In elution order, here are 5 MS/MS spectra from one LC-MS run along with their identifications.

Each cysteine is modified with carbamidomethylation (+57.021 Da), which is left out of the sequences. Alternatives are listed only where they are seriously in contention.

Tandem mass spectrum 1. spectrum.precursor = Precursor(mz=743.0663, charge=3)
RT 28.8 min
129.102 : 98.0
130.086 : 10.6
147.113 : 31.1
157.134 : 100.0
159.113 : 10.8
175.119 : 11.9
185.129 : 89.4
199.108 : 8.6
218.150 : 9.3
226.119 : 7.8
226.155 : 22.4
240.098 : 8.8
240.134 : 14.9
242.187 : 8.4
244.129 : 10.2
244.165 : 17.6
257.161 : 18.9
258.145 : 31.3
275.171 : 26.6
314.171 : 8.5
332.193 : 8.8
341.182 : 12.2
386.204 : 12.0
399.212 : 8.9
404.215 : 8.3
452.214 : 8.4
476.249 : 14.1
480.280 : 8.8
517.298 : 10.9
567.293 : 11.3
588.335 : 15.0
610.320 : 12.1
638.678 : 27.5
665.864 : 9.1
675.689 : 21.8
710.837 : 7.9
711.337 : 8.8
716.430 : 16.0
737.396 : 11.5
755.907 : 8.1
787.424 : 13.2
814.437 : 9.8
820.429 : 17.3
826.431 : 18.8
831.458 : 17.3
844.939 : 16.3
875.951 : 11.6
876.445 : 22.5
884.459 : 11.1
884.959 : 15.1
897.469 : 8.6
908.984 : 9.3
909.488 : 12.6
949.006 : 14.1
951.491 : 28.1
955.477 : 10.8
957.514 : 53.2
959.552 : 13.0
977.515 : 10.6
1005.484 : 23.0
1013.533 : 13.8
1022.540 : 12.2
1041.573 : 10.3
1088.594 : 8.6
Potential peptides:
1. ALEPKDKDLEEKDKALEQK [99%]
Formula: C96H163N25O35 | Calculated monoisotopic mass: 2226.1743 Da | Protein: Microtubule-associated protein 1A (MAP1A, P78559) | Position in protein: 1428-1446
What each peak is:
129.102 : 98.0 = y1-H2O+
130.086 : 10.6 = y1-NH3+
147.113 : 31.1 = y1+
157.134 : 100.0 = a2+
159.113 : 10.8 = none
175.119 : 11.9 = none
185.129 : 89.4 = b2+
199.108 : 8.6 = none
218.150 : 9.3 = none
226.119 : 7.8 = none
226.155 : 22.4 = int PK
240.098 : 8.8 = none
240.134 : 14.9 = none
242.187 : 8.4 = none
244.129 : 10.2 = int KD
244.165 : 17.6 = none
257.161 : 18.9 = y2-H2O+
258.145 : 31.3 = y2-NH3+
275.171 : 26.6 = y2+
314.171 : 8.5 = b3+
332.193 : 8.8 = none
341.182 : 12.2 = int PKD
386.204 : 12.0 = y3-H2O+
399.212 : 8.9 = none
404.215 : 8.3 = y3+
452.214 : 8.4 = none
476.249 : 14.1 = none
480.280 : 8.8 = y8++
517.298 : 10.9 = y4+
567.293 : 11.3 = none
588.335 : 15.0 = y5+
610.320 : 12.1 = none
638.678 : 27.5 = y16+++
665.864 : 9.1 = y11++
675.689 : 21.8 = none
710.837 : 7.9 = none
711.337 : 8.8 = none
716.430 : 16.0 = y6+
737.396 : 11.5 = p-NH3+++
755.907 : 8.1 = none
787.424 : 13.2 = y13++
814.437 : 9.8 = y7-NH3+
820.429 : 17.3 = b14++
826.431 : 18.8 = none
831.458 : 17.3 = y7+
844.939 : 16.3 = y14++
875.951 : 11.6 = none
876.445 : 22.5 = none
884.459 : 11.1 = none
884.959 : 15.1 = none
897.469 : 8.6 = b8+
908.984 : 9.3 = y15++
909.488 : 12.6 = y15++ isotope
949.006 : 14.1 = y16-NH3++
951.491 : 28.1 = none
955.477 : 10.8 = none
957.514 : 53.2 = y16++
959.552 : 13.0 = y8+
977.515 : 10.6 = none
1005.484 : 23.0 = none
1013.533 : 13.8 = none
1022.540 : 12.2 = none
1041.573 : 10.3 = none
1088.594 : 8.6 = y9+

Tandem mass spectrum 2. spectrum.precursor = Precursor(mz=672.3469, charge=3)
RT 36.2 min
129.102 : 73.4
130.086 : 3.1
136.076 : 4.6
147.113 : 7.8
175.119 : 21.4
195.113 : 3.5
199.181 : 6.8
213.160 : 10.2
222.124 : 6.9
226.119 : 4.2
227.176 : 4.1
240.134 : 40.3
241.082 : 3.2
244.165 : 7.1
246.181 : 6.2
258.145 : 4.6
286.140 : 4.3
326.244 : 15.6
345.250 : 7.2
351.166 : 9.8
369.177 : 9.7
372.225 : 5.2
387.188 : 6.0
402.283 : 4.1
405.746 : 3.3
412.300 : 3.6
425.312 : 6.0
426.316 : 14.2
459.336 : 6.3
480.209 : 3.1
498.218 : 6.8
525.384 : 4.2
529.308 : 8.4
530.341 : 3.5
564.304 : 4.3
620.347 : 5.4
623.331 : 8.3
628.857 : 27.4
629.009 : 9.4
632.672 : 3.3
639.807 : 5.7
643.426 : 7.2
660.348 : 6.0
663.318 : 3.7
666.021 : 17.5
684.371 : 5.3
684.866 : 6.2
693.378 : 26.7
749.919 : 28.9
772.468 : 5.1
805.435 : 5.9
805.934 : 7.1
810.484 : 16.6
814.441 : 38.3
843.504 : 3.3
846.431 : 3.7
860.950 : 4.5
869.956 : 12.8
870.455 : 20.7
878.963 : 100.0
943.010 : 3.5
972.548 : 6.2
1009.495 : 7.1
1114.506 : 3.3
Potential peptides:
1. EKEELEQREAELQKVR via the M+1 peak [90%]
Formula: C84H144N26O31 | Calculated monoisotopic mass: 2013.0491 Da | Protein: Eukaryotic translation initiation factor 3 subunit A (EIF3A, Q14152) | Position in protein: 590-605
What each peak is:
129.102 : 73.4 = none
130.086 : 3.1 = none
136.076 : 4.6 = none
147.113 : 7.8 = none
175.119 : 21.4 = y1+
195.113 : 3.5 = none
199.181 : 6.8 = none
213.160 : 10.2 = none
222.124 : 6.9 = none
226.119 : 4.2 = none
227.176 : 4.1 = none
240.134 : 40.3 = b2-H2O+
241.082 : 3.2 = none
244.165 : 7.1 = none
246.181 : 6.2 = none
258.145 : 4.6 = b2+
286.140 : 4.3 = none
326.244 : 15.6 = none
345.250 : 7.2 = none
351.166 : 9.8 = none
369.177 : 9.7 = b3-H2O+
372.225 : 5.2 = none
387.188 : 6.0 = b3+
402.283 : 4.1 = y3+
405.746 : 3.3 = none
412.300 : 3.6 = none
425.312 : 6.0 = none
426.316 : 14.2 = none
459.336 : 6.3 = none
480.209 : 3.1 = none
498.218 : 6.8 = b4-H2O+
525.384 : 4.2 = none
529.308 : 8.4 = none
530.341 : 3.5 = y4+
564.304 : 4.3 = none
620.347 : 5.4 = y10-NH3++
623.331 : 8.3 = none
628.857 : 27.4 = y10++
629.009 : 9.4 = y15+++
632.672 : 3.3 = none
639.807 : 5.7 = none
643.426 : 7.2 = y5+
660.348 : 6.0 = none
663.318 : 3.7 = none
666.021 : 17.5 = p-H2O+++
684.371 : 5.3 = y11-H2O++
684.866 : 6.2 = y11-NH3++
693.378 : 26.7 = y11++
749.919 : 28.9 = y12++
772.468 : 5.1 = y6+
805.435 : 5.9 = y13-H2O++
805.934 : 7.1 = y13-NH3++
810.484 : 16.6 = none
814.441 : 38.3 = y13++
843.504 : 3.3 = y7+
846.431 : 3.7 = none
860.950 : 4.5 = none
869.956 : 12.8 = y14-H2O++
870.455 : 20.7 = y14-NH3++
878.963 : 100.0 = y14++
943.010 : 3.5 = y15++
972.548 : 6.2 = y8+
1009.495 : 7.1 = none
1114.506 : 3.3 = none

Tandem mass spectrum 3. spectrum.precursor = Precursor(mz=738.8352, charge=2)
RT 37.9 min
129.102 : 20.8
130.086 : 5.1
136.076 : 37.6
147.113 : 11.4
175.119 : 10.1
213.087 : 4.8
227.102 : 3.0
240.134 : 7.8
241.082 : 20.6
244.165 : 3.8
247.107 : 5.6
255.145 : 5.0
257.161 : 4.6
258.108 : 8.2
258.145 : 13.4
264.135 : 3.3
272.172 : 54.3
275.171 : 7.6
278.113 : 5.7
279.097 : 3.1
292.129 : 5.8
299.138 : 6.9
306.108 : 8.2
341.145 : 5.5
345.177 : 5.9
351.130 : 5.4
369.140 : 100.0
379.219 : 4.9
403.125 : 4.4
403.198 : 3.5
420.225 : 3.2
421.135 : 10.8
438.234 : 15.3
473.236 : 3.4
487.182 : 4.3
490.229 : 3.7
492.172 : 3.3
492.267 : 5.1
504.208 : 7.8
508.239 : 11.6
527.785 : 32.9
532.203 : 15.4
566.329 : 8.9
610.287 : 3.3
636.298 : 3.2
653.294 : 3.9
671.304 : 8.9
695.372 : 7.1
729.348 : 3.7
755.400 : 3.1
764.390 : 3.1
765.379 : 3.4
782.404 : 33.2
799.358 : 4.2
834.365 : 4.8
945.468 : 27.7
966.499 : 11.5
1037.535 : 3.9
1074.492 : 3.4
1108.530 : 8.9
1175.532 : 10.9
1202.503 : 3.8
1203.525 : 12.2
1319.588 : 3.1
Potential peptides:
1. [Gln->pyro-Glu]-QEQYYSEKYQK [99%]
Formula: C67H93N15O23 | Calculated monoisotopic mass: 1475.6569 Da | Protein: 1-phosphatidylinositol 4,5-bisphosphate phosphodiesterase beta-1 (PLCB1, Q9NQ66) | Position in protein: 1021-1031
What each peak is:
129.102 : 20.8 = y1-H2O+
130.086 : 5.1 = y1-NH3+
136.076 : 37.6 = imm Y
147.113 : 11.4 = y1+
175.119 : 10.1 = none
213.087 : 4.8 = a2+
227.102 : 3.0 = none
240.134 : 7.8 = none
241.082 : 20.6 = b2+
244.165 : 3.8 = none
247.107 : 5.6 = none
255.145 : 5.0 = none
257.161 : 4.6 = y2-H2O+
258.108 : 8.2 = int EQ
258.145 : 13.4 = y2-NH3+
264.135 : 3.3 = int QY-CO
272.172 : 54.3 = none
275.171 : 7.6 = y2+
278.113 : 5.7 = none
279.097 : 3.1 = none
292.129 : 5.8 = int QY
299.138 : 6.9 = none
306.108 : 8.2 = none
341.145 : 5.5 = a3+
345.177 : 5.9 = int SEK
351.130 : 5.4 = b3-H2O+
369.140 : 100.0 = b3+
379.219 : 4.9 = none
403.125 : 4.4 = none
403.198 : 3.5 = none
420.225 : 3.2 = y3-H2O+
421.135 : 10.8 = none
438.234 : 15.3 = y3+
473.236 : 3.4 = y7++
487.182 : 4.3 = none
490.229 : 3.7 = none
492.172 : 3.3 = none
492.267 : 5.1 = none
504.208 : 7.8 = a4+
508.239 : 11.6 = int YSEK
527.785 : 32.9 = none
532.203 : 15.4 = b4+
566.329 : 8.9 = y4+
610.287 : 3.3 = y9-NH3++
636.298 : 3.2 = none
653.294 : 3.9 = none
671.304 : 8.9 = none
695.372 : 7.1 = y5+
729.348 : 3.7 = none
755.400 : 3.1 = none
764.390 : 3.1 = y6-H2O+
765.379 : 3.4 = y6-NH3+
782.404 : 33.2 = y6+
799.358 : 4.2 = none
834.365 : 4.8 = none
945.468 : 27.7 = y7+
966.499 : 11.5 = none
1037.535 : 3.9 = none
1074.492 : 3.4 = none
1108.530 : 8.9 = y8+
1175.532 : 10.9 = none
1202.503 : 3.8 = b9+
1203.525 : 12.2 = none
1319.588 : 3.1 = none

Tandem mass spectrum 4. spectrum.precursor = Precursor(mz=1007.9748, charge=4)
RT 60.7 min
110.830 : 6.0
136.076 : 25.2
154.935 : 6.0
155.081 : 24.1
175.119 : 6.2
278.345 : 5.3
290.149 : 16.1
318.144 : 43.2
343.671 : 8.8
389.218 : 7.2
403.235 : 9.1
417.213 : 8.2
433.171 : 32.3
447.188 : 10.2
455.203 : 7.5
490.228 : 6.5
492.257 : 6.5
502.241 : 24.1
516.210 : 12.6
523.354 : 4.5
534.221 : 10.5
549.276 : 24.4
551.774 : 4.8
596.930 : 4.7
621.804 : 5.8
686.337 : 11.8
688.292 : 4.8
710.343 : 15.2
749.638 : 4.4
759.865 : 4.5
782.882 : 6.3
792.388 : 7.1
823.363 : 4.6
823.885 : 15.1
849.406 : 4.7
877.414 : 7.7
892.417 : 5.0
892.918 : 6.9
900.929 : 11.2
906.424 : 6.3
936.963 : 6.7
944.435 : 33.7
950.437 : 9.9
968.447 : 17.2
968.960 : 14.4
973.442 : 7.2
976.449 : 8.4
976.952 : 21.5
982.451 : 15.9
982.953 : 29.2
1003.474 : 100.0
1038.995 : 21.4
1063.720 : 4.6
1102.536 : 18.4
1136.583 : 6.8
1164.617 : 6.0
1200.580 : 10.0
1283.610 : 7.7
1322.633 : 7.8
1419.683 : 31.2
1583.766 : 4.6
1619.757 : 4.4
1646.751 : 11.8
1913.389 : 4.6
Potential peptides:
1. EFSHM[Oxidation]LSRPVPGYEPGYIPGYDTPGYVPGYHGPGYR [90%]
Formula: C187H258N46O53S | Calculated monoisotopic mass: 4027.8628 Da | Protein: Contactin-associated protein 1 (CNTNAP1, P78357) | Position in protein: 1023-1058
What each peak is:
110.830 : 6.0 = none
136.076 : 25.2 = imm Y
154.935 : 6.0 = none
155.081 : 24.1 = int PG
175.119 : 6.2 = y1+
278.345 : 5.3 = none
290.149 : 16.1 = none
318.144 : 43.2 = int PGY
343.671 : 8.8 = y6++
389.218 : 7.2 = none
403.235 : 9.1 = none
417.213 : 8.2 = int VPGY
433.171 : 32.3 = int PGYD
447.188 : 10.2 = int PGYE
455.203 : 7.5 = int PGYH
490.228 : 6.5 = none
492.257 : 6.5 = y4+
502.241 : 24.1 = y9++
516.210 : 12.6 = none
523.354 : 4.5 = none
534.221 : 10.5 = int PGYDT
549.276 : 24.4 = y5+
551.774 : 4.8 = y10++
596.930 : 4.7 = none
621.804 : 5.8 = none
686.337 : 11.8 = y6+
688.292 : 4.8 = none
710.343 : 15.2 = y13++
749.638 : 4.4 = none
759.865 : 4.5 = none
782.882 : 6.3 = none
792.388 : 7.1 = none
823.363 : 4.6 = none
823.885 : 15.1 = b14++
849.406 : 4.7 = y7+
877.414 : 7.7 = none
892.417 : 5.0 = y24+++
892.918 : 6.9 = none
900.929 : 11.2 = b16++
906.424 : 6.3 = y8+
936.963 : 6.7 = none
944.435 : 33.7 = none
950.437 : 9.9 = none
968.447 : 17.2 = y18-NH3++
968.960 : 14.4 = none
973.442 : 7.2 = b17-H2O++
976.449 : 8.4 = b26+++
976.952 : 21.5 = y18++
982.451 : 15.9 = b17++
982.953 : 29.2 = b17++ isotope
1003.474 : 100.0 = y9+
1038.995 : 21.4 = b18++
1063.720 : 4.6 = none
1102.536 : 18.4 = y10+
1136.583 : 6.8 = b10-CH4SO+
1164.617 : 6.0 = none
1200.580 : 10.0 = b10+
1283.610 : 7.7 = none
1322.633 : 7.8 = y12+
1419.683 : 31.2 = y13+
1583.766 : 4.6 = none
1619.757 : 4.4 = none
1646.751 : 11.8 = b14+
1913.389 : 4.6 = none

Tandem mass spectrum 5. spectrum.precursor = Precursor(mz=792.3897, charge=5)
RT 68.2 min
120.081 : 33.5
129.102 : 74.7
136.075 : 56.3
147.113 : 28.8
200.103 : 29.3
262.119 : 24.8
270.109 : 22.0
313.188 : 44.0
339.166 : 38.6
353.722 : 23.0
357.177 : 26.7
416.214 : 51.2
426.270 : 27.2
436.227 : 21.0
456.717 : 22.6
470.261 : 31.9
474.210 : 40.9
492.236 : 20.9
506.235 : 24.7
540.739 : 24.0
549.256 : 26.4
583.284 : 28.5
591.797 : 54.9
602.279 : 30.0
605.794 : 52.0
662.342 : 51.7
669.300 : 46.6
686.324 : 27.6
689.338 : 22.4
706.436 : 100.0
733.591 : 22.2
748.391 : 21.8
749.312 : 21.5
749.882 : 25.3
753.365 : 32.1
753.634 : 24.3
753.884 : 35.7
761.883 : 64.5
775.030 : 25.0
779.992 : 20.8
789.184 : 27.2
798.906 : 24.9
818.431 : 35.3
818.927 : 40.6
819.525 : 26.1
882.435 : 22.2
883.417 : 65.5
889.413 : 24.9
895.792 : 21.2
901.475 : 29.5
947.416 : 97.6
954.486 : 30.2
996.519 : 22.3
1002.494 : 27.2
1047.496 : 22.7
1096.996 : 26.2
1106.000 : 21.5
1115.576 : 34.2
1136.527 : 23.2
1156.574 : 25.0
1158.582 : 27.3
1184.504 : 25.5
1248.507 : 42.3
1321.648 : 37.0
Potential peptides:
1. YRGEYKDNALLAQLIQDKLDAYKADDPTM[Oxidation]GEGPDK [90%]
Formula: C172H269N45O60S | Calculated monoisotopic mass: 3956.9102 Da | Protein: Syntaxin-binding protein 1 (STXBP1, P61764) | Position in protein: 191-225
What each peak is:
120.081 : 33.5 = none
129.102 : 74.7 = y1-H2O+
136.075 : 56.3 = imm Y
147.113 : 28.8 = y1+
200.103 : 29.3 = int AQ
262.119 : 24.8 = none
270.109 : 22.0 = int GPD
313.188 : 44.0 = int LAQ
339.166 : 38.6 = none
353.722 : 23.0 = none
357.177 : 26.7 = int IQD
416.214 : 51.2 = y4+
426.270 : 27.2 = int LLAQ
436.227 : 21.0 = none
456.717 : 22.6 = b7++
470.261 : 31.9 = int LIQD
474.210 : 40.9 = y9++
492.236 : 20.9 = none
506.235 : 24.7 = b4+
540.739 : 24.0 = b9-NH3++
549.256 : 26.4 = b9++
583.284 : 28.5 = none
591.797 : 54.9 = none
602.279 : 30.0 = y6+
605.794 : 52.0 = b10++
662.342 : 51.7 = b11++
669.300 : 46.6 = b5+
686.324 : 27.6 = none
689.338 : 22.4 = b12-NH3++
706.436 : 100.0 = none
733.591 : 22.2 = none
748.391 : 21.8 = none
749.312 : 21.5 = y7+
749.882 : 25.3 = none
753.365 : 32.1 = b13-NH3++
753.634 : 24.3 = none
753.884 : 35.7 = none
761.883 : 64.5 = b13++
775.030 : 25.0 = y21+++
779.992 : 20.8 = none
789.184 : 27.2 = none
798.906 : 24.9 = none
818.431 : 35.3 = b14++
818.927 : 40.6 = b14++ isotope
819.525 : 26.1 = none
882.435 : 22.2 = none
883.417 : 65.5 = y9-CH4SO+
889.413 : 24.9 = none
895.792 : 21.2 = none
901.475 : 29.5 = none
947.416 : 97.6 = y9+
954.486 : 30.2 = y26+++
996.519 : 22.3 = b17++
1002.494 : 27.2 = none
1047.496 : 22.7 = none
1096.996 : 26.2 = y20-NH3++
1106.000 : 21.5 = none
1115.576 : 34.2 = none
1136.527 : 23.2 = none
1156.574 : 25.0 = none
1158.582 : 27.3 = none
1184.504 : 25.5 = y12-CH4SO+
1248.507 : 42.3 = y12+
1321.648 : 37.0 = none

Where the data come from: Sample: Homo sapiens. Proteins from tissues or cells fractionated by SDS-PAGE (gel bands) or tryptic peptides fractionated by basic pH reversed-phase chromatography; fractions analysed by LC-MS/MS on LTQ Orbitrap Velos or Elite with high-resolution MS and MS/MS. Conditions of this sample: clinical group: histologically normal; time: adult; material: frontal cortex; extract: basic reversed-phase peptide fractionation; method: basic reversed-phase fractionation, LTQ Orbitrap Elite; fraction: 04. The digest was prepared with trypsin. Ion dissociation was performed by HCD.